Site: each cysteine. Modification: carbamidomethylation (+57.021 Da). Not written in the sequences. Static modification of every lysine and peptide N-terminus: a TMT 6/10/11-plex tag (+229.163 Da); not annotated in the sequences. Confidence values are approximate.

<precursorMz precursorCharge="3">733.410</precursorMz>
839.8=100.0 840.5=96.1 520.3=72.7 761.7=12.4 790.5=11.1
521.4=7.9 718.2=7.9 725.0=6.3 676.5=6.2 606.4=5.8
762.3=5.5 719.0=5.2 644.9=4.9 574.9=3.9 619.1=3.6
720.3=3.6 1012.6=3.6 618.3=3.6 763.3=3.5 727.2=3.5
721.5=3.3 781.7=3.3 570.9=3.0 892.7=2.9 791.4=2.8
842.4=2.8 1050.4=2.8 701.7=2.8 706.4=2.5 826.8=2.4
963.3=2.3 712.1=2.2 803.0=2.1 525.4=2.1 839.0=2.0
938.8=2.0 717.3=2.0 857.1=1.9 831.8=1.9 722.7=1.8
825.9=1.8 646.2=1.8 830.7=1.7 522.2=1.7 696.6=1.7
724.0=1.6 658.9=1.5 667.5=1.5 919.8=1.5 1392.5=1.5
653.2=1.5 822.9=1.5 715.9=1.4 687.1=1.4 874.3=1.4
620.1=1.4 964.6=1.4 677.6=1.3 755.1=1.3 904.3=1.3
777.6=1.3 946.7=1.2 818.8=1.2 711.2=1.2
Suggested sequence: HIAIISGAGVSAESGVPTFR (confident, 99%)
Molecular formula: C95[13C]4H161N26[15N]O29
Protein match: NAD-dependent protein deacylase sirtuin-5, mitochondrial (Sirt5, Q8K2C6)
Location: 52-71
Protein's organism: Mus musculus
Residues whose order the peaks leave open: H1-G9, A12-S14, P17-F19
Fragment ions: y4 = 520.3; y6 = 676.5; y9 = 963.3; y10 = 1050.4; b9^2+ = 525.4; b10^2+ = 574.9; b11^2+ = 618.3; b14^2+ = 761.7; b15^2+ = 790.5; b16^2+ = 839.8; b19^2+ = 1012.6; y4 isotope = 521.4; y6 isotope = 677.6

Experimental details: The study covers Homo sapiens and Mus musculus. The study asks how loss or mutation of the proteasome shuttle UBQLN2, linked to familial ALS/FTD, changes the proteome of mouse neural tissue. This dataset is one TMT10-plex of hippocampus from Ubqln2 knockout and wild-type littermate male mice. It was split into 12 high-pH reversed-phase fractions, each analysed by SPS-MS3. Experimental condition: material: hippocampus; tmt channels: Ubqln2 knockout and wild type littermates mixed; method: TMT10-plex SPS-MS3, Orbitrap Fusion; fraction: 2. Proteins were subjected to digestion with trypsin. Fragmentation by CID. Fragments were measured at unit resolution, so match them within 0.5 m/z.